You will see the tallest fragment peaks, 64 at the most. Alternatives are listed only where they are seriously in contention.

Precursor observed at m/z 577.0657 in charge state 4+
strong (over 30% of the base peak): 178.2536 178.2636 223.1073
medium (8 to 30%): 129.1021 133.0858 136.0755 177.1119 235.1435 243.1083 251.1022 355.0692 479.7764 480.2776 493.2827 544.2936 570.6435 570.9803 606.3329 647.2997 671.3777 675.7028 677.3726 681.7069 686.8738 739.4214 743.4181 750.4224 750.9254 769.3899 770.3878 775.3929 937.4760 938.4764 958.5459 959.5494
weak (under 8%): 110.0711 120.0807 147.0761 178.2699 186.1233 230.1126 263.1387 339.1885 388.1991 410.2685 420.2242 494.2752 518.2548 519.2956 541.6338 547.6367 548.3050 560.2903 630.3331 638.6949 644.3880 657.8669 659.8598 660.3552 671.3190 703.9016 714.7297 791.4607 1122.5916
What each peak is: 518.2548 -> y4 | 647.2997 -> y5 | 775.3929 -> y6 | 388.1991 -> y6(2+) | 494.2752 -> y8(2+) | 657.8669 -> y11(2+) | 750.4224 -> y13(2+) | 638.6949 -> y17(3+) | 681.7069 -> y18(3+) | 714.7297 -> y19(3+) | 263.1387 -> b2 | 659.8598 -> b12(2+) | 544.2936 -> b10-NH3(2+) | 235.1435 -> a2 | 136.0755 -> Y immonium | 660.3552 -> b12(2+) isotope | 750.9254 -> y13(2+) isotope
Candidate peptides:
#1 YVEKGTQGKIVDLVKELDRD 0.90
Formula: C101H169N27O34; Calculated mass: 2304.2325 Da; Explained intensity: 22%; Cleavages seen: 9 of 19; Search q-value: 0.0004; Species: Homo sapiens; Residues the ladder does not order: K4-Q7, G8-K9, I10-D12, L13-V14, L17-D20
Looks chimeric with: SYAGKYVPAIAHLIHS, charge 3, m/z 576.31; its peaks: 243.1083 -> y2 | 251.1022 -> b2 | 606.3329 -> y5 | 677.3726 -> y6 | 769.3899 -> b7 | 937.4760 -> b9 | 958.5459 -> y9

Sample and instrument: Sample source (organism): Homo sapiens. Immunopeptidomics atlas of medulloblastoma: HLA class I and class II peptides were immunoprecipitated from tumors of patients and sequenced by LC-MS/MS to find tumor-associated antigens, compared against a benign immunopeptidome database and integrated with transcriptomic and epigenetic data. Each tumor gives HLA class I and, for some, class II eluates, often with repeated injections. No enzymatic digestion preceded the measurement of these peptides. Run on Orbitrap Fusion Lumos, fragmented with HCD.